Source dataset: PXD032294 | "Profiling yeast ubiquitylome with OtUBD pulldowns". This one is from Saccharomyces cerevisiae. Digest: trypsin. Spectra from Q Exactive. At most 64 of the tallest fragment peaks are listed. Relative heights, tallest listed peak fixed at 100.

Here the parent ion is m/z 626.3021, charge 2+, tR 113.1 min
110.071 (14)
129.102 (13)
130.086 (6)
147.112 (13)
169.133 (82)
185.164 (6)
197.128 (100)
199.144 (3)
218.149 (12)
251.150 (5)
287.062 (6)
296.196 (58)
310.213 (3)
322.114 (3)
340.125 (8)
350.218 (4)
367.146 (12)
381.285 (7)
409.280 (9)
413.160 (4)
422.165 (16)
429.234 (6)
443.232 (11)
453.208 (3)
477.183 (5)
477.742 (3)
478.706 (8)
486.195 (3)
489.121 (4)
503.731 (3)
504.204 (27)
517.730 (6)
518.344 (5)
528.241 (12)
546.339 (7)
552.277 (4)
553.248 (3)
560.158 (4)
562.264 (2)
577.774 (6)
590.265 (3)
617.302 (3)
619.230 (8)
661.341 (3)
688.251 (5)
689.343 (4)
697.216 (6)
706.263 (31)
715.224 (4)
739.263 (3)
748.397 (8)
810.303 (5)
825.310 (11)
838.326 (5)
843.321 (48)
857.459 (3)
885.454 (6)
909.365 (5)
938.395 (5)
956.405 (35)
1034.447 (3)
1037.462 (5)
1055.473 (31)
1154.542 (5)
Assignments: 147.112 = y1, 218.149 = y2, 367.146 = y3, 504.204 = y4, 619.230 = y5, 706.263 = y6, 843.321 = y7, 422.165 = y7 2+, 956.405 = y8, 478.706 = y8 2+, 1055.473 = y9, 528.241 = y9 2+, 1154.542 = y10, 577.774 = y10 2+, 197.128 = b2, 296.196 = b3, 409.280 = b4, 546.339 = b5, 748.397 = b7, 885.454 = b8, 443.232 = b8 2+, 1034.447 = b9, 517.730 = b9 2+, 553.248 = b10 2+, 129.102 = y1-H2O, 130.086 = y1-NH3, 486.195 = y4-H2O, 688.251 = y6-H2O, 825.310 = y7-H2O, 413.160 = y7-H2O 2+, 938.395 = y8-H2O, 1037.462 = y9-H2O, 169.133 = a2, 381.285 = a4, 518.344 = a5, 857.459 = a8, 617.302 = precursor-H2O 2+, 199.144 = int. VV, 251.150 = int. LH, 287.062 = int. HC(mmts), 322.114 = int. HSD-H2O, 340.125 = int. HSD, 350.218 = int. VLH, 453.208 = int. LHSD, 477.183 = int. HSDH, 489.121 = int. SDHC(mmts), 110.071 = Imm-H
Proposed peptide: PVVLHSDHC(mmts)AK (very high)
PTMs: methylthio (MMTS) blocking on C9
Mass error: -0.3 ppm
Source protein: Fructose-bisphosphate aldolase (FBA1, P14540)
Organism: Saccharomyces cerevisiae
Observed mass: 1250.590 Da
Termini: one end was not made by the enzyme